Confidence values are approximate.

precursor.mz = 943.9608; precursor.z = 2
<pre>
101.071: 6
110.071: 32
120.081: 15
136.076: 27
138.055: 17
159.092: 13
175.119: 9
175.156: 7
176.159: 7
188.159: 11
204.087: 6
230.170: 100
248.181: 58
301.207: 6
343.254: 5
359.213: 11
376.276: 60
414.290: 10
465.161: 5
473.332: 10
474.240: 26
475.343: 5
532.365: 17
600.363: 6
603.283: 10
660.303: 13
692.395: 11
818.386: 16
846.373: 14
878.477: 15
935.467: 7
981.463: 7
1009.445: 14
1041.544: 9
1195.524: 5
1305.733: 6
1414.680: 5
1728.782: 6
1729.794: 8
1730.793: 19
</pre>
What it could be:
1) (+229.16)-EDEGWYWC(+57.02)GVK(+229.16) [99%]
Chemical formula: C81[13C]8H125N17[15N]2O24S
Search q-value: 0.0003
Protein's organism: Bos taurus
Measured neutral mass: 1885.907 Da
Residues the ladder does not order: none
Marked peaks:
imm Y	136.08
imm W	159.09
cleaved tag	230.17
b1	359.21
y1	376.28
b2	474.24
y2	475.34
y3	532.37
b3	603.28
b4	660.30
y4	692.40
y5	878.48
b6	1009.45
y6	1041.54
b7	1195.52

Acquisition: Organism: Bos taurus. The sample: material: serum; time: 12-24 h after calving; mixed groups: retained placenta and physiologic puerperium samples plus pooled internal standard. The digest was prepared with trypsin. Measured on Q Exactive.